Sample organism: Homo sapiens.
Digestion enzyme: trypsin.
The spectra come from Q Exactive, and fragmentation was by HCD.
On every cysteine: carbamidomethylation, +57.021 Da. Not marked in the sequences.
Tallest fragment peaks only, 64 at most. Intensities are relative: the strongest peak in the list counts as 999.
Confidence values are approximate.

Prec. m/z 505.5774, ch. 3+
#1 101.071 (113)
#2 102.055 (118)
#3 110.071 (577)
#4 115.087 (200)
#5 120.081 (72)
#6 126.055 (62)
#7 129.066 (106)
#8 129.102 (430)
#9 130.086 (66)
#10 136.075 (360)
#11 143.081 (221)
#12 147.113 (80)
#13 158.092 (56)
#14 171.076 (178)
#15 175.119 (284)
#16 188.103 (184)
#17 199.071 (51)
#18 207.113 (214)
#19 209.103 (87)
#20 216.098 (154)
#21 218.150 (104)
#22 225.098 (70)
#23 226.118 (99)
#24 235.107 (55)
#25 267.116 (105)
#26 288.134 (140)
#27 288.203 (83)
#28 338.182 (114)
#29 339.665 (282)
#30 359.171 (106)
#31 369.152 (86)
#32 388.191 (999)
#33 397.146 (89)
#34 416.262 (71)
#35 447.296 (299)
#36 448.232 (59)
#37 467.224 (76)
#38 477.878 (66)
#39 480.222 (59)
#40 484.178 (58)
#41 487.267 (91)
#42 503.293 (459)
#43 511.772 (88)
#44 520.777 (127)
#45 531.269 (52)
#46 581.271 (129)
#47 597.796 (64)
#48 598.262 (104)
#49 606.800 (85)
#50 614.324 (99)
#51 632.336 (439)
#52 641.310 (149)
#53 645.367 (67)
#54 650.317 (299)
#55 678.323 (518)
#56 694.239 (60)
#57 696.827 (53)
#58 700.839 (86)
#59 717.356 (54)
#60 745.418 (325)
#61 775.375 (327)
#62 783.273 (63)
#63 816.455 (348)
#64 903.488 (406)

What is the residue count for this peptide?
It has 14 residues.

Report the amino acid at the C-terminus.
R = arginine.

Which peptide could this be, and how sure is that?
NTSGDHSALESQIR - 99%

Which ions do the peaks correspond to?
y1 = 175.119, y2 = 288.203, y3 = 416.262, y4 = 503.293, y5 = 632.336, y6 = 745.418, y7 = 816.455, y8 = 903.488, y9^2 = 520.777, y11^2 = 606.800, y12^2 = 650.317, y13^2 = 700.839, b2 = 216.098, y1-17 = 158.092, y5-18 = 614.324, y9-18^2 = 511.772, y11-18^2 = 597.796, y12-18^2 = 641.310, b2-17 = 199.071, a2 = 188.103, internal SGDH = 397.146, immonium Q = 101.071, immonium E = 102.055, immonium H = 110.071

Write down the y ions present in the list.
y1, y2, y3, y4, y5, y6, y7, y8, y9, y11, y12 and y13.

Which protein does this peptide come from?
Isoform 3 of Nesprin-1 (SYNE1, Q8NF91-3), residues 508 to 521 (not unique: other genes encoding it, 1).

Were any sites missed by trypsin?
Count: 0.

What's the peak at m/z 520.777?
m/z 520.777 is assigned as y9^2, that is, the last 9 residues (HSALESQIR), charge 2+.